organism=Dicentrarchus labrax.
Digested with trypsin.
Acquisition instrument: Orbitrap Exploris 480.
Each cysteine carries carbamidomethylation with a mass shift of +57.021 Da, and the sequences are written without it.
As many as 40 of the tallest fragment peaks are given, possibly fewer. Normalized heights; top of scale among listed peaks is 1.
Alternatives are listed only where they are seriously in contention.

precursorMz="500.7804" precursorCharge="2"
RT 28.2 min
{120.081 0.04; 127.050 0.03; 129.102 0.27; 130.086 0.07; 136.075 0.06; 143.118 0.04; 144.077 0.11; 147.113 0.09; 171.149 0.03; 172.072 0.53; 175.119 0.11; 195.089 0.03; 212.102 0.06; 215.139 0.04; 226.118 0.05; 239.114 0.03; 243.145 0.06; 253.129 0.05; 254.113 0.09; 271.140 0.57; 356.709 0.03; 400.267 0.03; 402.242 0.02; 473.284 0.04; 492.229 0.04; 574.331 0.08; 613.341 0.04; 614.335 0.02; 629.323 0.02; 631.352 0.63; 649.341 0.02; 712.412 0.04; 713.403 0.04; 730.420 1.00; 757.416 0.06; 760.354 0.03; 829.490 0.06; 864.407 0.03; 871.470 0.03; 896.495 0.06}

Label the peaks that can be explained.
175.119 y1 | 402.242 y3 | 473.284 y4 | 574.331 y5 | 631.352 y6 | 730.420 y7 | 829.490 y8 | 172.072 b2 | 271.140 b3 | 613.341 y6-H2O | 712.412 y7-H2O | 356.709 y7-H2O++ | 253.129 b3-H2O | 254.113 b3-NH3 | 144.077 a2 | 243.145 a3

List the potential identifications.
1. NGVVGTANLR, probability 0.99

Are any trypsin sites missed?
No, none.

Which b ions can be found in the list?
b2 and b3.

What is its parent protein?
Apolipoprotein Ba (apoba, A0A8C4DSJ0), residues 51 to 60.

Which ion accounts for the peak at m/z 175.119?
The peak at m/z 175.119 belongs to y1, i.e. the last residue (R), charge 1+.